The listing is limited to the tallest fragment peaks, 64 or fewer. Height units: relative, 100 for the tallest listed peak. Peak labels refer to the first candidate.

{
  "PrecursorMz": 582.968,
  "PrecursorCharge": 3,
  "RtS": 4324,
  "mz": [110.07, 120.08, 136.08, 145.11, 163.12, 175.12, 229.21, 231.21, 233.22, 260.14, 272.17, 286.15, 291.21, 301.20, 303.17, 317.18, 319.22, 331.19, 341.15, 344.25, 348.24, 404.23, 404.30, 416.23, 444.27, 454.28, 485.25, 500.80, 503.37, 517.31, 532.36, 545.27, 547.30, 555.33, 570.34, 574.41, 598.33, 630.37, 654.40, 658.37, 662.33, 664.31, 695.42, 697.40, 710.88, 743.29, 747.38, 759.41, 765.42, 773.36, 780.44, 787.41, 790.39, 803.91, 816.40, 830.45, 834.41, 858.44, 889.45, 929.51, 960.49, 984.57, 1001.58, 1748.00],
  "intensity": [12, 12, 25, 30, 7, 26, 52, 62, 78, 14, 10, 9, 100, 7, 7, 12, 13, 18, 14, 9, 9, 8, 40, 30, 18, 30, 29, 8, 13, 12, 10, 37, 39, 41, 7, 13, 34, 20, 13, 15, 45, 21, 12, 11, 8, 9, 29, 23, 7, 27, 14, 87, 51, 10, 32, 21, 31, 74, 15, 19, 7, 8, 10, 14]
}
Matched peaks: 145.11: whole tag; 175.12: y1; 286.15: y2-NH3; 303.17: y2; 416.23: b2; 545.27: b3; 547.30: y4; 630.37: a4; 658.37: b4; 662.33: y5; 759.41: a5; 773.36: y6-NH3; 787.41: b5; 790.39: y6; 830.45: a6; 858.44: b6; 889.45: y7; 960.49: y8
Rank 1: [iTRAQ4plex]-R[Deamidated]NEIEAVQDMLQR 0.55; alternatively [iTRAQ4plex]-RN[Deamidated]EIEAVQDMLQR 0.40

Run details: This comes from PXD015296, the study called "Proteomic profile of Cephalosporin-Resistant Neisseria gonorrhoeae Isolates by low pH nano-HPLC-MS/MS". The analysed material came from Neisseria gonorrhoeae. Conditions of this sample: material: cells; medium: GC agar; time: 20 h growth; extract: whole-cell lysate, tryptic peptides; itraq channels: reference strain ATCC 49226 (114) and three cephalosporin-resistant clinical isolates (115, 116, 117). The proteins underwent trypsin digestion. Acquisition instrument: Q Exactive.